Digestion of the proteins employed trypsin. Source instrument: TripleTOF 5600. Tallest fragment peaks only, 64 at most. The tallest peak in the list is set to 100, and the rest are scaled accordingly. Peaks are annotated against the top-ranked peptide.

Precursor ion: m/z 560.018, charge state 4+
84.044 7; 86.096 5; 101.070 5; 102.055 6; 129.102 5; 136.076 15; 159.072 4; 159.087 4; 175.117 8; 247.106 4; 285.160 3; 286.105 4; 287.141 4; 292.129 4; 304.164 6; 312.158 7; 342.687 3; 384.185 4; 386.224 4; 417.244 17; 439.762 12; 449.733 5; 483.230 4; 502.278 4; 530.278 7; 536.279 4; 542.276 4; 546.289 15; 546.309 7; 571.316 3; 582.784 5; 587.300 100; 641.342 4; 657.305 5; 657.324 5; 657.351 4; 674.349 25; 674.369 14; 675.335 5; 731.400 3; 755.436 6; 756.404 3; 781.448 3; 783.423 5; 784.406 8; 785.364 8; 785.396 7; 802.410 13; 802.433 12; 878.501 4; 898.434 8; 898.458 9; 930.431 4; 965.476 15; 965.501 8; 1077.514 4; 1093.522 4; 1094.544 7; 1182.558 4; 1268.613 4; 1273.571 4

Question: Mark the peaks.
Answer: immonium E-H2O 84.04, immonium L/I 86.10, immonium E 102.06, immonium Y 136.08, y1 175.12, y2-NH3 287.14, internal YQ 292.13, y2 304.16, internal PVD 312.16, y3 417.24, y7^2+ 483.23, a5 502.28, b5 530.28, y4 546.29, b6 587.30, y5-NH3 657.32, y5 674.35, b8 783.42, y6-H2O 784.41, y6-NH3 785.36, y6 802.41, b9 898.43, y7 965.48

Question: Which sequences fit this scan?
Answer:
1. RQTSGGPVDASSEYQQELER | very strong

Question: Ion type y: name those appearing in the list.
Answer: y1, y2, y3, y4, y5, y6 and y7.

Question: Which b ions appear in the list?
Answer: b5, b6, b8 and b9.